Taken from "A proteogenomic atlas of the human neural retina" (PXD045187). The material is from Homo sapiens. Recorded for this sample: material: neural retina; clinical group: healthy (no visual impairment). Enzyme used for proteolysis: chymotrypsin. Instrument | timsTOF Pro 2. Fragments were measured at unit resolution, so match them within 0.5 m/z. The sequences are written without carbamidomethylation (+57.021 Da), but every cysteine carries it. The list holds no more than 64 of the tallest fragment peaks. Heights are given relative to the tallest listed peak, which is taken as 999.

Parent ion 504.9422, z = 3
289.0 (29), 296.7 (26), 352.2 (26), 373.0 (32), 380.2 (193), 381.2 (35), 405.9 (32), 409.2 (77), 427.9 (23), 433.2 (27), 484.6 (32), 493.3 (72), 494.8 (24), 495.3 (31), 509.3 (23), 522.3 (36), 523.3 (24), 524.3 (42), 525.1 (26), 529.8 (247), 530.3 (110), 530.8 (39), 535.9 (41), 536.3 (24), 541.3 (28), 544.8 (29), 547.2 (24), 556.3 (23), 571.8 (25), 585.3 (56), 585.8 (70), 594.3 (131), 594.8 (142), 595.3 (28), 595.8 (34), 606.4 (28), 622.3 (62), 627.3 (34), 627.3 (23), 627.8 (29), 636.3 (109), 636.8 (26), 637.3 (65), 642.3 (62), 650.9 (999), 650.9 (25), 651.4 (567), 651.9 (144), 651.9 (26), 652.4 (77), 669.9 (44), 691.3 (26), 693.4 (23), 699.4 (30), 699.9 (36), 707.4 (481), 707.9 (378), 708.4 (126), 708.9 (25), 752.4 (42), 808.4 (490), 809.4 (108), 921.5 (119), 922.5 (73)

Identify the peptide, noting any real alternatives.
VLIEHIGNLDRAY
Confidence: confident, 99%

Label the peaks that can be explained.
409.2 = y3 +RAY | 524.3 = y4 +D | 808.4 = y7 +GNL | 921.5 = y8 +I | 529.8 = y9++ +H | 594.3 = y10++ +E | 650.9 = y11++ +I | 707.4 = y12++ +L | 809.4 = y7 iso1 | 922.5 = y8 iso1

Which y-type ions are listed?
y3, y4, y7, y8, y9, y10, y11 and y12.